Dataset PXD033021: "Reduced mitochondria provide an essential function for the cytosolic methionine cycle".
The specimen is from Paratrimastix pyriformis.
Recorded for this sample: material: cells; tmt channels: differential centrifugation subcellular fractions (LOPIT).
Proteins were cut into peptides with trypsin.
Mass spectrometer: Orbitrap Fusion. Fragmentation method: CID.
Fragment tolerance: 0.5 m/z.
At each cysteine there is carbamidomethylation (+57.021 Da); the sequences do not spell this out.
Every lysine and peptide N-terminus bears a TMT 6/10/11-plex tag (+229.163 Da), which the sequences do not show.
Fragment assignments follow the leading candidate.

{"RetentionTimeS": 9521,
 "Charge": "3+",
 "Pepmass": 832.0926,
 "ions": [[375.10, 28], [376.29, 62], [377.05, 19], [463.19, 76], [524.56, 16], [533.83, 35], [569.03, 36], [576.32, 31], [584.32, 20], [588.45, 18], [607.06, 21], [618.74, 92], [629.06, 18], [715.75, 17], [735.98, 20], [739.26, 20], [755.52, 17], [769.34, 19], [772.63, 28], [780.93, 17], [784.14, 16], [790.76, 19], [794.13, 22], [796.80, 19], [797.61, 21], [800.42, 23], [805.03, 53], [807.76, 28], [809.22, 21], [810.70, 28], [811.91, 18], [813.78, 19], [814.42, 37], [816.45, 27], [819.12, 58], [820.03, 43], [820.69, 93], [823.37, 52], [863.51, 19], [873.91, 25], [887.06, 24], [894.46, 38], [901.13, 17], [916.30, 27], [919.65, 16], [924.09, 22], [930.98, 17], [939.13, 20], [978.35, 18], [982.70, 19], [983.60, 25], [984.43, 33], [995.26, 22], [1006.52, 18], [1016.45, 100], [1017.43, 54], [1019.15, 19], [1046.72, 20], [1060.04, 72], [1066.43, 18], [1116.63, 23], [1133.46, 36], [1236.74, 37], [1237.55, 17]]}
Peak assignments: y_1 (376.29), y_2 (463.19), b_9 2+ (569.03), y_3 (576.32), b_10 2+ (618.74), b_14-H2O 2+ (887.06), b_6 (894.46), y_6 (982.70), b_7 (995.26), b_16 2+ (1016.45), b_17 2+ (1060.04), b_8 (1066.43), b_10 (1236.74), b_10 M+1 (1237.55)
Possible identities:
  MDAEAFTAAVFEYDQISK (confidence 0.90)
Modified residues: only the fixed ones
Chemical formula: C107[13C]8H174N22[15N]2O35S
Theoretical neutral mass: 2493.2503 Da
Explained intensity: 33%
Cleavages seen: 9 of 17
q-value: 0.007
Taxon: Paratrimastix pyriformis